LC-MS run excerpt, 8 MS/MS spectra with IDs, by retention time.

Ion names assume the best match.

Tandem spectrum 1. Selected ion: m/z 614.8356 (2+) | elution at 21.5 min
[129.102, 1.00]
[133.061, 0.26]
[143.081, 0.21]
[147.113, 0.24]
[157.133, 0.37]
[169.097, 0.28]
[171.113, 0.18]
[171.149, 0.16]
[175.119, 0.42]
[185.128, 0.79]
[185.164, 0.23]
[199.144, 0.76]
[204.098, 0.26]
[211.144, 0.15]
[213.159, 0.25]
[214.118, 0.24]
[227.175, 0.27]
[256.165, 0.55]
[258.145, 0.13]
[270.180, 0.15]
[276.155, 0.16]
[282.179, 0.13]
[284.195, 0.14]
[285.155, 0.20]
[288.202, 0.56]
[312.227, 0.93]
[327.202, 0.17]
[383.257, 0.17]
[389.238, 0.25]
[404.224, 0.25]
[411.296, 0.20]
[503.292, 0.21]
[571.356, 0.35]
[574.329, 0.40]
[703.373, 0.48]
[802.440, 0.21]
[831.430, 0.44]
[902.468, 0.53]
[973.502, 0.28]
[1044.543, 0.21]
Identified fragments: y1 +R = 175.119; y4 +ASA = 404.224; y5 +V = 503.292; y6 +A = 574.329; y7 +E = 703.373; y8 +Q = 831.430; y9 +A = 902.468; y10 +A = 973.502; y11 +A = 1044.543; b2 +LA = 185.128; b3 +A = 256.165; b4 +A = 327.202; a2 = 157.133; internal AAA = 214.118; internal VAS = 258.145; internal AAAA = 285.155
Leading candidate: LAAAAQEAVASAR (prob. 0.99)
PTMs: none
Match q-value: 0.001

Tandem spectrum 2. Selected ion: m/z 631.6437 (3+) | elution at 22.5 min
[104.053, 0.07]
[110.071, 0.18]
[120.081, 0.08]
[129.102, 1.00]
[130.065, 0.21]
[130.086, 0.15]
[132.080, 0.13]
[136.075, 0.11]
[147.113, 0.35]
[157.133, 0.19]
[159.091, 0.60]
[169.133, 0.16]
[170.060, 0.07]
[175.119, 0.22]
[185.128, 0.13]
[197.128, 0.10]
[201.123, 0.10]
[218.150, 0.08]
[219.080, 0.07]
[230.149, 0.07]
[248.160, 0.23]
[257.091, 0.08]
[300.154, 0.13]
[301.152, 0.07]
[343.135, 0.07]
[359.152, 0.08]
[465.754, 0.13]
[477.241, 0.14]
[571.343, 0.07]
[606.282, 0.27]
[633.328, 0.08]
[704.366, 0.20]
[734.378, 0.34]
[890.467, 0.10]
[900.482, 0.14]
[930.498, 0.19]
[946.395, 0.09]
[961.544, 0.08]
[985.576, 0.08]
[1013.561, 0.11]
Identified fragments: y1 +R = 175.119; y4 +SNT = 477.241; y5 +E = 606.282; y6 +K = 734.378; y8 +PV = 930.498; y8^2 = 465.754; b8-NH3 = 946.395; immonium M = 104.053; immonium W = 159.091
Leading candidate: WSSMIKDDPVKESNTR (prob. 0.90)
PTMs: none
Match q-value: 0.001

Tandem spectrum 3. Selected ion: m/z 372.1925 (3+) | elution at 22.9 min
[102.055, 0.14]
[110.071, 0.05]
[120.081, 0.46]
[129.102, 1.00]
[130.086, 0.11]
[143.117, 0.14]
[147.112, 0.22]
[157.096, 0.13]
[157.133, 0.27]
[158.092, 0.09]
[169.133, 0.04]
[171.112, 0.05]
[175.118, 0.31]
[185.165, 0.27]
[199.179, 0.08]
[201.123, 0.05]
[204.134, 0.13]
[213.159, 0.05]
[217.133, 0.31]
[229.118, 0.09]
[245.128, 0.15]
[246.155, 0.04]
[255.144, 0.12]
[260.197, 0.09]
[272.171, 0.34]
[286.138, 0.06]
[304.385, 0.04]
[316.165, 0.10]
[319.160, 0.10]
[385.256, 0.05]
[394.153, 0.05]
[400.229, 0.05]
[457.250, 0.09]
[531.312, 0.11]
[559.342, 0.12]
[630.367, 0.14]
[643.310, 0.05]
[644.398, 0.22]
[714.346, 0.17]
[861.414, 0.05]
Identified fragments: y1 +R = 175.118; y2 +P = 272.171; y4 +NA = 457.250; y6 +GE = 643.310; y7 +A = 714.346; y8 +F = 861.414; b2 +GV = 157.096; y1-NH3 = 158.092; y2-NH3 = 255.144; a2 = 129.102; internal PF-CO = 217.133; internal PF = 245.128; internal PFA = 316.165; immonium E = 102.055; immonium F = 120.081
Leading candidate: GVPFAGENAPR (prob. 0.99)
PTMs: none
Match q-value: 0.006

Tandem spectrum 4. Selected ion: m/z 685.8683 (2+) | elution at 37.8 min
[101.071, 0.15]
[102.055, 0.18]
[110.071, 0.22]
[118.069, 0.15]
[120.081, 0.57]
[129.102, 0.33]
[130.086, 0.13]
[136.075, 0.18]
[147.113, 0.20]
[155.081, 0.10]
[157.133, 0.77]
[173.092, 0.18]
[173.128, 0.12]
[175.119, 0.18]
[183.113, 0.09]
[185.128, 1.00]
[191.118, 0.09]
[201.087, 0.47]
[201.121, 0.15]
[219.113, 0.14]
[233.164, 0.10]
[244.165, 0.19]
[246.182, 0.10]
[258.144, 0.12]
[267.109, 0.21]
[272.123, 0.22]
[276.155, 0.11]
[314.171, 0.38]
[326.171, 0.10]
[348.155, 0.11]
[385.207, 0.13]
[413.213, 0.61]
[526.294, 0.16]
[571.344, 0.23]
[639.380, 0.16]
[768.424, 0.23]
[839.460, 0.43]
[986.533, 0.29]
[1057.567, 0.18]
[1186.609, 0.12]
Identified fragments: y1 +K = 147.113; y2 +E = 276.155; y3 +H = 413.213; y4 +I = 526.294; y5 +L = 639.380; y6 +E = 768.424; y7 +A = 839.460; y8 +F = 986.533; y9 +A = 1057.567; y10 +E = 1186.609; b2 +LA = 185.128; b3 +E = 314.171; b4 +A = 385.207; y1-H2O = 129.102; y1-NH3 = 130.086; y2-H2O = 258.144; a2 = 157.133; internal AE-CO = 173.092; internal AF-CO = 191.118; internal AE = 201.087; internal AF = 219.113; internal HE = 267.109; internal AEA = 272.123; internal EAF = 348.155; immonium E = 102.055; immonium H = 110.071; immonium F = 120.081
Leading candidate: LAEAFAELIHEK (prob. 0.99)
PTMs: none
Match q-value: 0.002

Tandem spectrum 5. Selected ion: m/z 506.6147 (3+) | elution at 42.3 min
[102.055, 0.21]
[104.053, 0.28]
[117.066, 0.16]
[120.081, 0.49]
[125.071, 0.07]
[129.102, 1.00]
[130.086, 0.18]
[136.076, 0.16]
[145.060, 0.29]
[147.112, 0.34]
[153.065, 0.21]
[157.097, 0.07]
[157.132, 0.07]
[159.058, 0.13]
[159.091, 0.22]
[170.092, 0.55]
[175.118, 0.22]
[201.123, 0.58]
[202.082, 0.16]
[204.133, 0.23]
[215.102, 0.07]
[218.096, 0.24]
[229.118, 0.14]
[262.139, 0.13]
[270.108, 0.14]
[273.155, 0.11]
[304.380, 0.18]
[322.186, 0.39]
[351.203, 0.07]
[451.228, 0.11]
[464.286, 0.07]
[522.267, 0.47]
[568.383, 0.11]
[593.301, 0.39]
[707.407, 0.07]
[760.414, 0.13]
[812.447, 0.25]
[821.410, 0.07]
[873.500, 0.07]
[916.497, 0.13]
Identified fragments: y1 +R = 175.118; y2 +F = 322.186; y3 +E = 451.228; y4 +A = 522.267; y5 +A = 593.301; y7 +DL = 821.410; b5 = 568.383; b7 +ED = 812.447; immonium E = 102.055; immonium F = 120.081
Leading candidate: KVVQLEDLAAEFR (prob. 0.99)
PTMs: none
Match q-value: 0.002

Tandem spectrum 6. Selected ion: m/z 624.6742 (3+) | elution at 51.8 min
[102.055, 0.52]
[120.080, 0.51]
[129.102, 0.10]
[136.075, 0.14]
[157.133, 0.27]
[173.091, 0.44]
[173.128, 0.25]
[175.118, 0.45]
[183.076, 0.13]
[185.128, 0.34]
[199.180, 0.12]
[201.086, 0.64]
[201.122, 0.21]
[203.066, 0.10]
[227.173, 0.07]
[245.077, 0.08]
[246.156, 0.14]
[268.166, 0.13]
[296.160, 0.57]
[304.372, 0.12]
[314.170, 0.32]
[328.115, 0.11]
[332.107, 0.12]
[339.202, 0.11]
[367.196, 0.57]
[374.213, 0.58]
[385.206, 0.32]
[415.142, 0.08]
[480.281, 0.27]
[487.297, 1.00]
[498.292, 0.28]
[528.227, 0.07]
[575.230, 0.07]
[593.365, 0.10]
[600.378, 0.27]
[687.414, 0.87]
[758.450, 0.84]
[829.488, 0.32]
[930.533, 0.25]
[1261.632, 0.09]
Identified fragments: y1 +R = 175.118; y2 +A = 246.156; y3 +Q = 374.213; y4 +L = 487.297; y5 +L = 600.378; y6 +S = 687.414; y7 +A = 758.450; y8 +A = 829.488; y9 +T = 930.533; y12 +SDE = 1261.632; b2 +EA = 201.086; b3 +L = 314.170; b4 +A = 385.206; b5 +I = 498.292; b2-H2O = 183.076; b3-H2O = 296.160; b4-H2O = 367.196; b5-H2O = 480.281; b6-H2O = 593.365; a1 = 102.055; a2 = 173.091; internal AL-CO = 157.133; internal LS-CO = 173.128; internal AL = 185.128; internal IL-CO = 199.180; internal LS = 201.122; internal SD = 203.066; internal IL = 227.173; internal DE = 245.077; internal SDE = 332.107
Leading candidate: EALAILSDETAASLLQAR (prob. 0.99)
PTMs: none
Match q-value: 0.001

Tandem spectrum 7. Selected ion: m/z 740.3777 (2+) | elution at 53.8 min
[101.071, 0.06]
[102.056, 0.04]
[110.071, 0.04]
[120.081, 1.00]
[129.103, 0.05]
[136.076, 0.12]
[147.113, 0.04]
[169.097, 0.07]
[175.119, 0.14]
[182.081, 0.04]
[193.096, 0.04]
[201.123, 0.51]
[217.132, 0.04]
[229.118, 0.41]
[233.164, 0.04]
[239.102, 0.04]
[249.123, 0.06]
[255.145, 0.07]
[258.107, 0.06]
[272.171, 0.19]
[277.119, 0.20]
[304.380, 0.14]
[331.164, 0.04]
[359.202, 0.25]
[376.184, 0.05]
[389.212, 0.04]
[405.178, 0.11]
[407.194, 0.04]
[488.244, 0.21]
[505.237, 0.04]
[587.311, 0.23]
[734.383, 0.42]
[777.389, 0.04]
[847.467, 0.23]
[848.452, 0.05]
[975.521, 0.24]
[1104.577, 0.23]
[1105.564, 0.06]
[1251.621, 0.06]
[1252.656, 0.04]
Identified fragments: y1 +R = 175.119; y2 +P = 272.171; y3 +S = 359.202; y4 +E = 488.244; y5 +V = 587.311; y6 +F = 734.383; y7 +L = 847.467; y8 +Q = 975.521; y9 +E = 1104.577; y10 +F = 1251.621; b2 +DL = 229.118; b3 +F = 376.184; b4 +E = 505.237; y2-NH3 = 255.145; a2 = 201.123; internal FE-CO = 249.123; internal EQ = 258.107; internal FE = 277.119; internal FEQ = 405.178; immonium Q = 101.071; immonium E = 102.056; immonium F = 120.081
Leading candidate: DLFEQLFVESPR (prob. 0.99)
PTMs: none
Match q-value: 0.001

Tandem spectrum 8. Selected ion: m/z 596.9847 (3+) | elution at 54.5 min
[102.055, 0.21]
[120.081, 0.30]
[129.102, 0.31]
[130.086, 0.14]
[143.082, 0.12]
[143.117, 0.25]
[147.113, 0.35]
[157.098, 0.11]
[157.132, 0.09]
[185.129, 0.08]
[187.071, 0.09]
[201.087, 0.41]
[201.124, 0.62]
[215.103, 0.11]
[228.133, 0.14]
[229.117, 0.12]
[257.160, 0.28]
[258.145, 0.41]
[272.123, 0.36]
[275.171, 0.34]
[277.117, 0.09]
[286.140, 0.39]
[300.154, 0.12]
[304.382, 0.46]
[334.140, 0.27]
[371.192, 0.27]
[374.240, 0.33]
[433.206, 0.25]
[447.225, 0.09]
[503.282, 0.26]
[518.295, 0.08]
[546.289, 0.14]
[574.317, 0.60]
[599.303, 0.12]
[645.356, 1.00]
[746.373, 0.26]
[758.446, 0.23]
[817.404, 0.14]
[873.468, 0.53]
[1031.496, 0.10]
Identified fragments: y1 +K = 147.113; y2 +Q = 275.171; y3 +V = 374.240; y4 +E = 503.282; y5 +A = 574.317; y6 +A = 645.356; y7 +I = 758.446; y8 +D = 873.468; b2 +VG = 157.098; b3 +E = 286.140; b4 +F = 433.206; b5 +I = 546.289; b7 +AE = 746.373; b8 +A = 817.404; b10 +VD = 1031.496; y1-NH3 = 130.086; y2-H2O = 257.160; a2 = 129.102; a3 = 258.145; a5 = 518.295; internal AA = 143.082; internal IA-CO = 157.132; internal IA = 185.129; internal GE = 187.071; internal AE = 201.087; internal DI-CO = 201.124; internal VD = 215.103; internal VQ = 228.133; internal DI = 229.117; internal AEA = 272.123; internal EF = 277.117; internal EAV = 300.154; internal GEF = 334.140; internal AEAV = 371.192; internal GEFI = 447.225; immonium E = 102.055; immonium F = 120.081
Leading candidate: VGEFIAEAVDIAAEVQK (prob. 0.99)
PTMs: none
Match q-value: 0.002

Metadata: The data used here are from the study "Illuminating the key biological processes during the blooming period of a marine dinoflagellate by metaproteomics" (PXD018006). Material from Prorocentrum donghaiense was analysed. Metaproteomic comparison of field-collected cells of the bloom-forming marine dinoflagellate Prorocentrum donghaiense at non-bloom, mid-bloom and late-bloom stages, asking how high biomass growth is sustained under low CO2 and inorganic nutrients. The deposited runs appear to be high-pH fractions of peptide samples. Conditions of this sample: material: cells (field phytoplankton); setting: coastal sea, dinoflagellate bloom area; extract: tryptic peptides, high-pH reversed-phase fraction. Enzyme: trypsin. The spectra come from Q Exactive HF, and fragmentation was by HCD.